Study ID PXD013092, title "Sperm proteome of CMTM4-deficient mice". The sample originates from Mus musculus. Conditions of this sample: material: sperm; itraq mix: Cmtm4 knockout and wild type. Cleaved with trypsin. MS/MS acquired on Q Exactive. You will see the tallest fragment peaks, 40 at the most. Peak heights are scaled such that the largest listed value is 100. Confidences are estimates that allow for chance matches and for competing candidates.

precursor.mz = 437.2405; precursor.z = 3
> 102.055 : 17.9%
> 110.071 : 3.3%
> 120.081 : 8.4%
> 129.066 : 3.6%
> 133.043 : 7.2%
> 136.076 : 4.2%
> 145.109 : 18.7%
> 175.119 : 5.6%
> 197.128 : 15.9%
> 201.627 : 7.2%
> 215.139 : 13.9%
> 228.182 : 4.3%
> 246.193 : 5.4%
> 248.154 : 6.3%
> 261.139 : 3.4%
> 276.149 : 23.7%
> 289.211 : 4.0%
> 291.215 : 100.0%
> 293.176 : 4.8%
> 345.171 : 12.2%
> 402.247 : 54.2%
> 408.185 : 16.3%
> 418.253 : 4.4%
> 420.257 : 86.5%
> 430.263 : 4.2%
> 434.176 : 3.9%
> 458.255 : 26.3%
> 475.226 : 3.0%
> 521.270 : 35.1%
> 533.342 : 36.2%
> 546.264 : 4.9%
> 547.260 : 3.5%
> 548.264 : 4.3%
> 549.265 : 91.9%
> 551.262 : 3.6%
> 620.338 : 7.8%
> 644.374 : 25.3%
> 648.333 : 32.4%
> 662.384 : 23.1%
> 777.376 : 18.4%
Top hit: [iTRAQ4plex]-MC[Carbamidomethyl]LVEIEK[iTRAQ4plex]
How sure: very high, 99%
Error: -2.2 ppm; Cleavages seen: 6 of 7; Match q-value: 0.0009; Protein: NADH-ubiquinone oxidoreductase 75 kDa subunit, mitochondrial (Ndufs1, Q91VD9); Organism: Mus musculus; Precursor neutral mass: 1308.700 Da; Order not fixed by the main ion series: C2-L3
Assignments:
102.055: immonium E
133.043: immonium C(cam)
145.109: intact tag
201.627: y(2)-H2O^2+
248.154: a(1)
276.149: b(1)
291.215: y(1)
402.247: y(2)-H2O
408.185: a(2)
420.257: y(2)
521.270: a(3)
533.342: y(3)
549.265: b(3)
620.338: a(4)
644.374: y(4)-H2O
648.333: b(4)
662.384: y(4)
777.376: b(5)